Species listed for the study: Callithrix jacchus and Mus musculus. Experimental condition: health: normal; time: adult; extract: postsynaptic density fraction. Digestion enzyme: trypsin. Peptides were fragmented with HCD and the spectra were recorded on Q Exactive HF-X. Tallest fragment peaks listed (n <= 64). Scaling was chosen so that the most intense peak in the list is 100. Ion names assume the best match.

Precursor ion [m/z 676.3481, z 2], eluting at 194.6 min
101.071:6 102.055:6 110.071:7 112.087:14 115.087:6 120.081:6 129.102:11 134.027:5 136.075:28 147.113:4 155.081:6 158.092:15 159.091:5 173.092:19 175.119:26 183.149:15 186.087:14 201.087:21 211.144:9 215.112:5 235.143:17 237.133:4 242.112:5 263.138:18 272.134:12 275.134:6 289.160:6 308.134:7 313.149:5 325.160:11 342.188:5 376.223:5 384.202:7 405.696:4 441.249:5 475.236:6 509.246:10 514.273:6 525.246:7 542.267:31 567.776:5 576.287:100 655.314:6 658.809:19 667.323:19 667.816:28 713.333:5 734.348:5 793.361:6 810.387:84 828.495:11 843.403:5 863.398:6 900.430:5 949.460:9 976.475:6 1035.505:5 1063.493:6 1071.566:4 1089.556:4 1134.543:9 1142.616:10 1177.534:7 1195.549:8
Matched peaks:
- 147.113: y1+
- 734.348: y7+
- 863.398: y8+
- 976.475: y9+
- 1089.556: y10+
- 263.138: b2+
- 376.223: b3+
- 1134.543: b10+
- 129.102: y1-H2O+
- 235.143: a2+
- 102.055: imm. E
- 136.075: imm. Y
Assignment: VYLLENGAC(+58.01)IAK (0.85); or VYLLENGAC(+58.01)LAK (0.05)
Mass alone cannot separate the I and L versions.
Chemical formula: C60H98N14O19S
Theoretical neutral mass: 1350.6853 Da
Error: -2.7 ppm
Share of listed intensity explained: 15%
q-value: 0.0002
Precursor neutral mass: 1350.682 Da